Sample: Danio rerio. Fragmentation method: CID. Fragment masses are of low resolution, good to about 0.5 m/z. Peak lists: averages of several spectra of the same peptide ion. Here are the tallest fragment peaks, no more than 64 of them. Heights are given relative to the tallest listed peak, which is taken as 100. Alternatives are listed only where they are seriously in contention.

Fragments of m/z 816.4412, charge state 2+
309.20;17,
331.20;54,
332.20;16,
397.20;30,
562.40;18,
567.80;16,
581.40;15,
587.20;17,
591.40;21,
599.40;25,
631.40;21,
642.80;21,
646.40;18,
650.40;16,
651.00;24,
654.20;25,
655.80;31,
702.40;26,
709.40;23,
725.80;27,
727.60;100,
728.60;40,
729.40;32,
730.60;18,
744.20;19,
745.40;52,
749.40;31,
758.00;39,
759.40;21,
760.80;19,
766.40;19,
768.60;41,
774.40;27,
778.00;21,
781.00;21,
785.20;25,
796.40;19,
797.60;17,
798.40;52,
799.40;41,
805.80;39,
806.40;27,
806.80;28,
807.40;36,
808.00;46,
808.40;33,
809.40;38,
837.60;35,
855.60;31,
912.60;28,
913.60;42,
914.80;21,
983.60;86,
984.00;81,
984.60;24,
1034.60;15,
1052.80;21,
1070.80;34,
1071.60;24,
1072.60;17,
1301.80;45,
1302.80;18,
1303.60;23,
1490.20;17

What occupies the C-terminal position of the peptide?
Lysine (K)

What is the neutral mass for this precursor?
The m/z less the proton mass (1.00728), all multiplied by 2, is 1630.868 Da.

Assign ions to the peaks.
y3 (331.20), b5 (562.40), b6-18 (631.40), b7-18 (702.40), y7 (727.60), y7 M+1 (728.60), y14^2 (745.40), b8-18 (759.40), y15^2 (781.00), precursor-18^2 (807.40), y8 (855.60), y9 (912.60), y10 (983.60), y11-18 (1052.80), y11 (1070.80), b13 (1301.80), b13 M+1 (1302.80)

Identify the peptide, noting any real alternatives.
AAYQQSAGKPLADALK
Estimated confidence: near certain, 99%